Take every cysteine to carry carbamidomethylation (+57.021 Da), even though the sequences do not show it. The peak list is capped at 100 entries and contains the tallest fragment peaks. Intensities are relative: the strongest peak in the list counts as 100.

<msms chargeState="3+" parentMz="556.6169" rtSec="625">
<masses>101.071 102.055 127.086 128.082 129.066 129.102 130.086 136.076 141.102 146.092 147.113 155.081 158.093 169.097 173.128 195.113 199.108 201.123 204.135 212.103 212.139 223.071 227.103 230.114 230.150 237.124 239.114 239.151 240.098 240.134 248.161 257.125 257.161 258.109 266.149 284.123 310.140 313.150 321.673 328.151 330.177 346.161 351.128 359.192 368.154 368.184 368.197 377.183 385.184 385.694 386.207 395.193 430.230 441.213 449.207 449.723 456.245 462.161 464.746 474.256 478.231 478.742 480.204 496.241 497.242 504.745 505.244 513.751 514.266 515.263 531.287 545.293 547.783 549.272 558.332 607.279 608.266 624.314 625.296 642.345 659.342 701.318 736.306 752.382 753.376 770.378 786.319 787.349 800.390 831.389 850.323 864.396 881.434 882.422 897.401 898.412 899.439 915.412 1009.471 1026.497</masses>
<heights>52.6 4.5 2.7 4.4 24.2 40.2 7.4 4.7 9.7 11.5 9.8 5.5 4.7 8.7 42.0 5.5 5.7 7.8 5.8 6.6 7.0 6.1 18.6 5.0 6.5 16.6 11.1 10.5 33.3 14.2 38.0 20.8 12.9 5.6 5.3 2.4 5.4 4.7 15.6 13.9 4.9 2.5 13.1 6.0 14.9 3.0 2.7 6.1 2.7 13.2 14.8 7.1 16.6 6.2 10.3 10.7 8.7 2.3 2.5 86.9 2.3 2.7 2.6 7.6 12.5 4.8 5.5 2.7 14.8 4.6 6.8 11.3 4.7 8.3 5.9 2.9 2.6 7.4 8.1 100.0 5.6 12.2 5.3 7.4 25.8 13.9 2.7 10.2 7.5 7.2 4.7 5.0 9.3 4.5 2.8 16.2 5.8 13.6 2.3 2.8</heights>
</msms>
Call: KQEQQQQQPAPETK [confident, 99%]
Elemental formula: C69H114N22O26; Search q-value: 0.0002; From protein: 26S proteasome complex subunit SEM1 (D9Q98_010638, A0A9D4TEI8); Residues: 70-83; Measured neutral mass: 1666.829 Da
Interpreted peaks: 101.071 imm. Q; 102.055 imm. E; 129.102 y1-H2O; 130.086 y1-NH3; 141.102 int PA-CO; 147.113 y1; 169.097 int PA; 199.108 int PE-CO; 227.103 int PE; 230.114 int QE-CO; 230.150 y2-H2O; 239.151 b2-H2O; 240.098 int QE-H2O; 240.134 b2-NH3; 248.161 y2; 257.125 int QQ; 257.161 b2; 258.109 int QE; 266.149 int PAP; 310.140 int PET-H2O; 313.150 b5-NH3²⁺; 321.673 y6²⁺; 328.151 int PET; 359.192 y3-H2O; 377.183 b6-NH3²⁺; 385.184 int QQQ; 385.694 b6²⁺; 386.207 b3; 395.193 int PAPE; 441.213 b7-NH3²⁺; 449.723 b7²⁺; 456.245 y4-H2O; 474.256 y4; 496.241 int PAPET; 504.745 b8-H2O²⁺; 505.244 b8-H2O²⁺ iso1; 513.751 b8²⁺; 514.266 b4; 545.293 y5; 624.314 b5-H2O; 625.296 b5-NH3; 642.345 y6; 753.376 y7-NH3; 770.378 b6; 881.434 y8-NH3; 1009.471 b8-NH3; 1026.497 b8

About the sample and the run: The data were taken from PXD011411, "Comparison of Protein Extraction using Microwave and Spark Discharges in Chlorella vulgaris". The sample originates from Chlorella vulgaris. Protease used: trypsin. Peptides were fragmented with HCD and the spectra were recorded on Q Exactive.